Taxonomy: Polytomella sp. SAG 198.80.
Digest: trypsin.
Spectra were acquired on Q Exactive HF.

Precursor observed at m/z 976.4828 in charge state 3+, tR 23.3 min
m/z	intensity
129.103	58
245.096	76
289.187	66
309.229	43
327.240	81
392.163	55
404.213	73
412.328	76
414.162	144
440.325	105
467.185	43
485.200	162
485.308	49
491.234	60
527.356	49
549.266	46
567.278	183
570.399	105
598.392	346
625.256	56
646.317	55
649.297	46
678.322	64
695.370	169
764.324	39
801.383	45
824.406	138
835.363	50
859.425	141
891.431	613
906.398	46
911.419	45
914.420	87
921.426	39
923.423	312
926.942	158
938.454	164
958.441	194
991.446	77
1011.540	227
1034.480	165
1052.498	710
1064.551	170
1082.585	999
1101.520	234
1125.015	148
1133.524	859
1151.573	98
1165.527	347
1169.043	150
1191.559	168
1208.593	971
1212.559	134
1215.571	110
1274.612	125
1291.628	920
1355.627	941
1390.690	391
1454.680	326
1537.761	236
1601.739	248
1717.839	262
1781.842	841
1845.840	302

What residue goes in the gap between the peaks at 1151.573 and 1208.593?
The difference is 57.020, which corresponds to glycine (G), residue mass 57.021.

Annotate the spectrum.
289.187 y3 +AAK
404.213 y4 +D
567.278 y5 +Y
695.370 y6 +K
824.406 y7 +E
938.454 y8 +N
1052.498 y9 +N
1151.573 y10 +V
1208.593 y11 +G
1355.627 y12 +M[Oxidation]
678.322 y12++
1454.680 y13 +V
1601.739 y14 +F
801.383 y14++
1845.840 y16 +PM[Oxidation]
923.423 y16++
1165.527 y21++
327.240 b3 +KVV
440.325 b4 +I
527.356 b5 +S
598.392 b6 +A
1011.540 b10
1082.585 b11 +A
129.103 y1-H2O
549.266 y5-H2O
921.426 y8-NH3
1034.480 y9-H2O
1191.559 y11-NH3
1291.628 y12-CH4SO
646.317 y12-CH4SO++
1390.690 y13-CH4SO
1537.761 y14-CH4SO
1781.842 y16-CH4SO
891.431 y16-CH4SO++
914.420 y16-H2O++
1133.524 y21-CH4SO++
309.229 b3-H2O
412.328 a4
570.399 a6
245.096 internal PM[Oxidation]
392.163 internal PM[Oxidation]F
414.162 internal PSND
485.200 internal PSNDA
491.234 internal PM[Oxidation]FV

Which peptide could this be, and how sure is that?
KVVISAPSNDAPM[Oxidation]FVM[Oxidation]GVNNEKYDAAK (very strong, 99%)

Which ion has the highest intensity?
m/z 1082.585 is assigned as b11, that is, the first 11 residues (KVVISAPSNDA), charge 1+.

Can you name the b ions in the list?
b3, b4, b5, b6, b10 and b11.